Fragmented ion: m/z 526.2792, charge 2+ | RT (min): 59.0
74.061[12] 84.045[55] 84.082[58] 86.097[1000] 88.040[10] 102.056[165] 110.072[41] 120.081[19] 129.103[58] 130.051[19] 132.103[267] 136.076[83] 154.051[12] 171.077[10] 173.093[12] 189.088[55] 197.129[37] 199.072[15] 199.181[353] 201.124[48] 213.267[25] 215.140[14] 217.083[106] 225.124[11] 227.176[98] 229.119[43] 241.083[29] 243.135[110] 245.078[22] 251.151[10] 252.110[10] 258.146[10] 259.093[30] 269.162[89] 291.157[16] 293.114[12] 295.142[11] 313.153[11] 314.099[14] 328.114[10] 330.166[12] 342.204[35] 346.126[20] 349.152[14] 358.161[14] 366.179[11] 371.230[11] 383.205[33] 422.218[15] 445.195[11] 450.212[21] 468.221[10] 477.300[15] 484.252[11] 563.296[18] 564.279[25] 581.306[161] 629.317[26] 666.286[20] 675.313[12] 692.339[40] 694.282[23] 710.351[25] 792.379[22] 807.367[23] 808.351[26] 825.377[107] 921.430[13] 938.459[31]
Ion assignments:
74.061  imm T
84.045  imm E-H2O
86.097  imm L/I
88.040  imm D
102.056  imm E
110.072  imm H
132.103  y1
199.181  a2
201.124  internal-LD-CO
217.083  internal-DE-CO
227.176  b2
229.119  internal-LD
245.078  internal-DE
251.151  y2-H2O
252.110  internal-NH
269.162  y2
291.157  y5 2+
295.142  internal-PTN-H2O
313.153  internal-PTN
342.204  b3
358.161  internal-LDE
366.179  y3-NH3
383.205  y3
450.212  internal-PTNH
484.252  y4
563.296  y5-H2O
564.279  y5-NH3
581.306  y5
692.339  y6-H2O
710.351  y6
807.367  y7-H2O
808.351  y7-NH3
825.377  y7
921.430  y8-NH3
938.459  y8
ID: LLDEPTNHL
Certainty: uncertain
Other candidates: ILDEPTNHL, outside chance
Leucine and isoleucine cannot be told apart here.
Precursor neutral mass: 1050.544 Da

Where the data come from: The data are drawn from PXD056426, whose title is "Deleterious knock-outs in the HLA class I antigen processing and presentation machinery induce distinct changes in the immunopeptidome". The sample was prepared from Homo sapiens. Sample details: strain: HAP1; material: cultured cells; extract: HLA class I immunopeptides (W6/32 immunoprecipitation). The analysis was done without digesting the sample with a protease. Measured on Q Exactive HF (HCD).